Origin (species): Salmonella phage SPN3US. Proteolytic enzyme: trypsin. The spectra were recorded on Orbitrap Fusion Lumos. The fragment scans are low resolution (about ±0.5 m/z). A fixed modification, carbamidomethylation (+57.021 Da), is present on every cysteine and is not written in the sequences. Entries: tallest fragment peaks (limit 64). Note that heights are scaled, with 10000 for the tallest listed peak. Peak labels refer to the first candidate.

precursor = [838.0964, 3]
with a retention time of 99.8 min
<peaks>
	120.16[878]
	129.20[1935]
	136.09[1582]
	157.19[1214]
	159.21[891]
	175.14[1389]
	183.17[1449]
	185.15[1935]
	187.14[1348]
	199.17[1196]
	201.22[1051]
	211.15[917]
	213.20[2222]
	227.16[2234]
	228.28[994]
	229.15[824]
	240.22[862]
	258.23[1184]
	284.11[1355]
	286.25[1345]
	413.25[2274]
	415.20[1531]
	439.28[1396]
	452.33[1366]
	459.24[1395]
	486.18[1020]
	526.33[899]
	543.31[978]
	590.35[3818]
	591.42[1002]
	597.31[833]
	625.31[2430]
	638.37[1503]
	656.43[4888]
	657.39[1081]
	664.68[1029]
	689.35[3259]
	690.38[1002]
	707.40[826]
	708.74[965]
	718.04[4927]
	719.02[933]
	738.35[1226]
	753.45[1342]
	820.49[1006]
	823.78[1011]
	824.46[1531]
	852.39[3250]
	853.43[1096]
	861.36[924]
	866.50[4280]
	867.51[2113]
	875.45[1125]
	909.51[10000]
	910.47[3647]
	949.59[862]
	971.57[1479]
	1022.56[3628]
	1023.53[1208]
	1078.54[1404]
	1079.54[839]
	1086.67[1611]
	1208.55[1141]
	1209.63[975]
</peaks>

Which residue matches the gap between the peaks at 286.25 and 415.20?
The spacing of 128.95 matches glutamate (E), whose residue mass is 129.04.

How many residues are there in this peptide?
It contains 23 residues.

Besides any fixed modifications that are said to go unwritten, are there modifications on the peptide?
No, none to report.

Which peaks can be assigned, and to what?
175.14 = y1; 459.24 = y4; 590.35 = y5; 689.35 = y6; 852.39 = y7; 909.51 = y8; 1022.56 = y9; 1208.55 = y11; 718.04 = y13++; 823.78 = y15++; 187.14 = b2; 286.25 = b3; 415.20 = b4; 543.31 = b5; 656.43 = b6; 753.45 = b7; 866.50 = b8; 1078.54 = b10; 638.37 = b6-H2O; 258.23 = a3; 136.09 = Y immonium; 591.42 = y5 iso1; 657.39 = b6 iso1; 690.38 = y6 iso1; 853.43 = y7 iso1; 867.51 = b8 iso1; 910.47 = y8 iso1; 1023.53 = y9 iso1; 1079.54 = b10 iso1; 1209.63 = y11 iso1

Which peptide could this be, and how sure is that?
- ADVEKLPIPDPEGELGYVMNAVR (confidence 99%)